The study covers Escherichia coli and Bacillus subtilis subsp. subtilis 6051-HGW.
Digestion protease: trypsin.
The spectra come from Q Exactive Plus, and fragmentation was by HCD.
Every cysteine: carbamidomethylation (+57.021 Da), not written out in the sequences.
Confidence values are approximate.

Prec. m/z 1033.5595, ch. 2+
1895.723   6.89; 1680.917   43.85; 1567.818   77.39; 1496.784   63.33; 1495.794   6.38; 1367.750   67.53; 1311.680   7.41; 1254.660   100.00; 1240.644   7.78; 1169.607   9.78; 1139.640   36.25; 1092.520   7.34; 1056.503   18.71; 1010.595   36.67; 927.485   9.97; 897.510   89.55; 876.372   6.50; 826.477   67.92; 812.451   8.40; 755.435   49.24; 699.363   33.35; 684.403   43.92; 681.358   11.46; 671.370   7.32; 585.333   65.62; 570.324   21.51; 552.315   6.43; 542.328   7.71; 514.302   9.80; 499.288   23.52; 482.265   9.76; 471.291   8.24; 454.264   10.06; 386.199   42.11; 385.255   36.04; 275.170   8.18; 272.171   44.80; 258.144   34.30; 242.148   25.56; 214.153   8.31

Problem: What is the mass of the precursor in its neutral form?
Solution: 2065.104 Da; that is (m/z − 1.00728) times 2.

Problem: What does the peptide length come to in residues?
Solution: The peptide has 20 residues.

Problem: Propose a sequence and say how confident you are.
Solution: SGIQLAELDELAAAVAELPR
How sure: high, 99%

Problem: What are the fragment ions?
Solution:
* 1254.66 = y(12)
* 897.51 = y(9)
* 1567.82 = y(15)
* 826.48 = y(8)
* 1367.75 = y(13)
* 585.33 = y(5)
* 1496.78 = y(14)
* 755.44 = y(7)
* 272.17 = y(2)
* 684.40 = y(6)
* 1680.92 = y(16)
* 386.20 = b(4)
* 1010.60 = y(10)
* 1139.64 = y(11)
* 385.26 = y(3)
* 258.14 = b(3)
* 699.36 = b(7)
* 242.15 = internal IQ
* 499.29 = b(5)
* 570.32 = b(6)
* 1056.50 = b(10)
* 681.36 = b(7)-H2O
* 927.49 = b(9)
* 514.30 = y(4)
* 1169.61 = b(11)
* 482.27 = b(5)-NH3
* 812.45 = b(8)
* 214.15 = internal IQ-CO
* 471.29 = a(5)
* 1240.64 = b(12)
* 542.33 = a(6)
* 1311.68 = b(13)
* 671.37 = a(7)
* 552.32 = b(6)-H2O

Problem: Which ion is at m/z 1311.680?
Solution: m/z 1311.680: b(13), the first 13 residues (SGIQLAELDELAA), charge 1+.

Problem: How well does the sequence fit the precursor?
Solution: Since the calculated m/z is 1033.5600, the error works out to -0.5 ppm.